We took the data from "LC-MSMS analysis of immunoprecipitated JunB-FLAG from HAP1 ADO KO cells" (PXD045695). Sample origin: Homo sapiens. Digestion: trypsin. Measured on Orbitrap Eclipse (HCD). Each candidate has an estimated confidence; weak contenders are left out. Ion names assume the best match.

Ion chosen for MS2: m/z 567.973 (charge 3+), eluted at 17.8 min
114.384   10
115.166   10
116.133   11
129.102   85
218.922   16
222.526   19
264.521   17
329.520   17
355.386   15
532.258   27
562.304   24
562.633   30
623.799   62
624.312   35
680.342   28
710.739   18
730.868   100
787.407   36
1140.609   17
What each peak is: 532.26: y4+ | 562.30: parent-NH3+++ | 562.63: parent-NH3+++ isotope | 623.80: y11++ | 680.34: y12++ | 730.87: y13++ | 787.41: y14++
Top candidate: KITIGQGNTEKGHYR (strong)
Mods: none | Formula: C73H120N24O23 | Calculated mass: 1700.8958 Da | Share of listed intensity explained: 53% | Bonds covered: 5 of 14 | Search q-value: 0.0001 | Protein match: Monofunctional C1-tetrahydrofolate synthase, mitochondrial (MTHFD1L, Q6UB35) | Location: 586-600 | Organism: Homo sapiens | Precursor neutral mass: 1700.897 Da | Residues the ladder does not order: G5-K11, G12-R15